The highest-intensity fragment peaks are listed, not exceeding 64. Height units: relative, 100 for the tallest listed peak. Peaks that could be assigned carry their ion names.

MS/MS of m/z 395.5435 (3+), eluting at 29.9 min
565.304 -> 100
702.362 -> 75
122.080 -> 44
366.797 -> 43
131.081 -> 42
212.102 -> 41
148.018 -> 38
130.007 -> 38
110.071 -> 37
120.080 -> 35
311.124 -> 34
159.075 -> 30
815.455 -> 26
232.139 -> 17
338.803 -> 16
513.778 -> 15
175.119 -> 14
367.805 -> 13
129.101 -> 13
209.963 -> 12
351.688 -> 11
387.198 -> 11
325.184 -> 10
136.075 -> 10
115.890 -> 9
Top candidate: not identified

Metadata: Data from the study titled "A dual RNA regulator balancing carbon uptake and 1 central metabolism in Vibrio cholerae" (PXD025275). The origin of the sample is Vibrio cholerae O1 biovar El Tor str. N16961. Sample conditions: material: cell lysate immunoprecipitate; genotype: wild type with empty vector control; treatment: anti-FLAG pull-down; medium: LB; time: mid-log phase. Protease for the digest: trypsin. Instrument used: Q Exactive Plus. Fragmentation used: HCD.